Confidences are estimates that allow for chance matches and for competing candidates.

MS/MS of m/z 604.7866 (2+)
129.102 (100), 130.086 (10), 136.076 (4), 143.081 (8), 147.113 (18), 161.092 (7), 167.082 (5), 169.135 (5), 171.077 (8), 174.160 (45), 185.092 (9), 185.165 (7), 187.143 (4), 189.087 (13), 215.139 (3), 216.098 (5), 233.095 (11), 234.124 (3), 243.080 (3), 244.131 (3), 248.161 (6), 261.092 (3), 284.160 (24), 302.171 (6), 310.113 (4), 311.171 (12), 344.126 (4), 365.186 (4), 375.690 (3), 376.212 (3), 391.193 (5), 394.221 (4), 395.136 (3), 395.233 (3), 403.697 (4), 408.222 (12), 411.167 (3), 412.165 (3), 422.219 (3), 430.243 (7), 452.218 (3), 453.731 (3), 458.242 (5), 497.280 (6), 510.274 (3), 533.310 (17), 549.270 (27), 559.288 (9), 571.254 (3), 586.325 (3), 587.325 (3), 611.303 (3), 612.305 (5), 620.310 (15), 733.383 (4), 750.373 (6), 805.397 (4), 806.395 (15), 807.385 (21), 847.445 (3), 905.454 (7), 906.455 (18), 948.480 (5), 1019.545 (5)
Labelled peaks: 129.102 y1-H2O; 130.086 y1-NH3; 147.113 y1; 233.095 a2; 243.080 b2-H2O; 261.092 b2; 344.126 b3-H2O; 365.186 y3; 452.218 y4; 549.270 y5; 571.254 b5-H2O; 620.310 y6; 733.383 y7; 847.445 y8; 948.480 y9
Peptide: EMTNLAPSSMK
Match probability: 0.99
PTMs: none
Mass error: +0.8 ppm
Explained intensity: 37%
Bond coverage: 8 of 10
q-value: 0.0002
Order not shown by the fragments: E1-M2, S9-M10

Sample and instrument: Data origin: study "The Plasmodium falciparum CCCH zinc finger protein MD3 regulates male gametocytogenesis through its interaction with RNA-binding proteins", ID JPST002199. The sample: organism: Plasmodium falciparum. The proteins had been digested by trypsin. Fragmented by HCD.